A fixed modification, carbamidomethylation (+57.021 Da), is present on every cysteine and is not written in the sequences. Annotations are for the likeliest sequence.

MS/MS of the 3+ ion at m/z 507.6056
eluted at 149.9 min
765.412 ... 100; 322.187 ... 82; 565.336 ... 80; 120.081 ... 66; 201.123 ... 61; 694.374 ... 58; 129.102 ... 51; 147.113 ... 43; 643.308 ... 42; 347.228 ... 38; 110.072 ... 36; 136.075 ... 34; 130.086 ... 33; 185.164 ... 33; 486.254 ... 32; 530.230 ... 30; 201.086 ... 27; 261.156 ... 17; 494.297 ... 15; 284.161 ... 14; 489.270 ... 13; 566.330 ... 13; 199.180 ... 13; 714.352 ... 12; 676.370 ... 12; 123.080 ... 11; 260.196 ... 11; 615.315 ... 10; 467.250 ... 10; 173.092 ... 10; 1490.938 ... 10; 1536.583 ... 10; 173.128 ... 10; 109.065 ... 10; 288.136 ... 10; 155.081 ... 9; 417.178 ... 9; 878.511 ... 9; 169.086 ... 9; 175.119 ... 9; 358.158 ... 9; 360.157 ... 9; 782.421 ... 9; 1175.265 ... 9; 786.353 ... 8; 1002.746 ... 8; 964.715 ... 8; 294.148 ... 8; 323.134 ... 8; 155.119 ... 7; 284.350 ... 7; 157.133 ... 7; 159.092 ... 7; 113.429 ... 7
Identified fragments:
m/z 147.113: y_1 +K
m/z 260.196: y_2 +L
m/z 347.228: y_3 +S
m/z 494.297: y_4 +F
m/z 565.336: y_5 +A
m/z 694.374: y_6 +E
m/z 765.412: y_7 +A
m/z 878.511: y_8 +L
m/z 284.161: b_2 +(+26)-EK
m/z 530.230: b_4 +DM
m/z 643.308: b_5 +L
m/z 129.102: y_1-H2O
m/z 130.086: y_1-NH3
m/z 676.370: y_6-H2O
m/z 615.315: a_5
m/z 173.092: int. AE-CO
m/z 173.128: int. SL-CO
m/z 201.086: int. AE
m/z 201.123: int. SL
m/z 360.157: int. DML
m/z 120.081: immonium F
Suggested sequence: (+26)-EKDMLLAEAFSLK [favoured]
Precursor neutral mass: 1519.795 Da

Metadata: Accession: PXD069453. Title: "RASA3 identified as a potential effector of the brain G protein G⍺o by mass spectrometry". Sample organism: Mus musculus. Conditions of this sample: material: whole brain lysate immunoprecipitate; treatment: control IgG IP; extract: gel plug in-gel tryptic digest. The digest was prepared with trypsin. Acquisition: HCD on Q Exactive Plus.